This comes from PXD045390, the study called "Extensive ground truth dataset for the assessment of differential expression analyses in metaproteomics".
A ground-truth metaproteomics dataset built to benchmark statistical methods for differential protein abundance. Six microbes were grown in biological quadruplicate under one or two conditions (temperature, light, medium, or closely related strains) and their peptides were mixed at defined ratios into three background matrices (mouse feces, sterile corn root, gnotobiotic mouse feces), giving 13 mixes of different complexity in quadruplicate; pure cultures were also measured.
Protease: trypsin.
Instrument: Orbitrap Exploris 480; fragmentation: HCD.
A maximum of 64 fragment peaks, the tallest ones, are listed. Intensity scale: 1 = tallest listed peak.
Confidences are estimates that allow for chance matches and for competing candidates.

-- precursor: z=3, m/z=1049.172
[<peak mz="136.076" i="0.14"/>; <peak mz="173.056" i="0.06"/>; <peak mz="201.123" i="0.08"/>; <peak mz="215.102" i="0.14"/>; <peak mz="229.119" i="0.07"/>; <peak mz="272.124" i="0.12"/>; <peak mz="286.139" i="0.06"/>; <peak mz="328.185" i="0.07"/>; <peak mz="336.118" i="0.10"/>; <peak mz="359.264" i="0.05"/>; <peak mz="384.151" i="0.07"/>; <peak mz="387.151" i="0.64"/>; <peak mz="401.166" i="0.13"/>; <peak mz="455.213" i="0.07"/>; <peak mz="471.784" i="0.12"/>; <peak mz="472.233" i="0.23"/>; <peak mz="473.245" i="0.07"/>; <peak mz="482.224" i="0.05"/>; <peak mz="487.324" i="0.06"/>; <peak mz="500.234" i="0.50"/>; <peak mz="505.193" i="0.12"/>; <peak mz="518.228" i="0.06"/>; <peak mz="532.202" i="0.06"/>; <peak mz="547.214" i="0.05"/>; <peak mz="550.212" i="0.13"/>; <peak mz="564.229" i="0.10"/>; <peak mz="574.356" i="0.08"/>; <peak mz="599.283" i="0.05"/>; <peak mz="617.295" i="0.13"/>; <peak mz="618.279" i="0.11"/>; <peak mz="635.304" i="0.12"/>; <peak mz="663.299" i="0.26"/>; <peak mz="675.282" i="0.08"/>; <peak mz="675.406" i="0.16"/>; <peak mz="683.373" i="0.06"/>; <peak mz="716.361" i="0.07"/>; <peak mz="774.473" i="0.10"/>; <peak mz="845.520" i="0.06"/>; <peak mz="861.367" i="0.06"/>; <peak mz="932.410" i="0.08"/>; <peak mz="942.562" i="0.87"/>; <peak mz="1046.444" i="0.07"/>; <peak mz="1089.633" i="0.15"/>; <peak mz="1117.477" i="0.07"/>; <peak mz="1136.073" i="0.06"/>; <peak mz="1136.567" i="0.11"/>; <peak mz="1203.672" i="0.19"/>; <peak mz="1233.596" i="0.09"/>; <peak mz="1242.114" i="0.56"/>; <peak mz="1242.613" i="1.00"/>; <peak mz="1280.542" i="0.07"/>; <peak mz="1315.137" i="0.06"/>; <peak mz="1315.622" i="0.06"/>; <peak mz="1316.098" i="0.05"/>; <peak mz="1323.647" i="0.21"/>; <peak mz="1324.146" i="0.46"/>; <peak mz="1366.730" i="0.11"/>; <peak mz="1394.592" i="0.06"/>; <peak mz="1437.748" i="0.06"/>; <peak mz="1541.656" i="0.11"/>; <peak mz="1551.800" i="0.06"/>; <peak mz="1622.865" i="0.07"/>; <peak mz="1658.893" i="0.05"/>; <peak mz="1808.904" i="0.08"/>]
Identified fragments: 359.264 -> y3 | 487.324 -> y5 | 574.356 -> y6 | 675.406 -> y7 | 774.473 -> y8 | 845.520 -> y9 | 942.562 -> y10 | 471.784 -> y10 2+ | 1089.633 -> y11 | 1203.672 -> y12 | 1366.730 -> y13 | 1437.748 -> y14 | 1551.800 -> y15 | 1622.865 -> y16 | 1808.904 -> y17 | 1136.073 -> y22 2+ | 1242.114 -> y24 2+ | 1323.647 -> y25 2+ | 173.056 -> b2 | 272.124 -> b3 | 387.151 -> b4 | 500.234 -> b5 | 663.299 -> b6 | 932.410 -> b9 | 1046.444 -> b10 | 1233.596 -> y24-NH3 2+ | 1315.137 -> y25-NH3 2+ | 482.224 -> b5-H2O | 635.304 -> a6 | 201.123 -> internal VT | 215.102 -> internal DV | 229.119 -> internal DI | 328.185 -> internal VDI | 384.151 -> internal PDGN | 136.076 -> imm. Y | 1136.567 -> y22 2+ isotope | 1242.613 -> y24 2+ isotope | 1324.146 -> y25 2+ isotope
Leading candidate: GDVDIYPDGNPGHWANAYNFPAVTSGAVLK
Chance of being right: 0.50
Competing matches: GDVDIYPDGNPGHWANAYNFPAVTSGAVIK (0.50)
Leucine and isoleucine cannot be told apart here.